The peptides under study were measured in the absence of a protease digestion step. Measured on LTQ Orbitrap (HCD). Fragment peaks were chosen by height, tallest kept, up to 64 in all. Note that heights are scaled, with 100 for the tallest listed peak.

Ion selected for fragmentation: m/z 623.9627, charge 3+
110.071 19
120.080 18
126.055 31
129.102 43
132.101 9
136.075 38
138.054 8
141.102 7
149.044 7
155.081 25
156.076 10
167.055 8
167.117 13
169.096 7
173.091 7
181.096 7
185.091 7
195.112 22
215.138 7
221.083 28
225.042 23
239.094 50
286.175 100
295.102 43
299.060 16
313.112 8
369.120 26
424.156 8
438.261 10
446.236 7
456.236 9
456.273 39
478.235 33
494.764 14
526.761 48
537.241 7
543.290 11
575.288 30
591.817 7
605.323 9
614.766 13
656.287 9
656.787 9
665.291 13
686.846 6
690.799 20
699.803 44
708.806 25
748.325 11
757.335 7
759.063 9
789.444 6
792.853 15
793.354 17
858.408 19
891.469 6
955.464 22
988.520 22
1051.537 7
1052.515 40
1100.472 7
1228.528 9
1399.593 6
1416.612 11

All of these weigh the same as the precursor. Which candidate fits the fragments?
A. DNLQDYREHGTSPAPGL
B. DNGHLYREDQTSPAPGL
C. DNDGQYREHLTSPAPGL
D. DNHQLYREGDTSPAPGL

The answer is B, DNGHLYREDQTSPAPGL.

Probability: 99%
What each peak is:
286.175	y3
699.803	b12-H2O^2+
136.075	imm. Y
708.806	b12^2+
110.071	imm. H
793.354	b14^2+ M+1
792.853	b14^2+
614.766	b10^2+
665.291	b11^2+
748.325	b13-H2O^2+
1416.612	b12
656.787	b11-H2O^2+ M+1
1228.528	b10
132.101	y1
656.287	b11-H2O^2+
424.156	b4
1100.472	b9
757.335	b13^2+
537.241	b5
1399.593	b12-NH3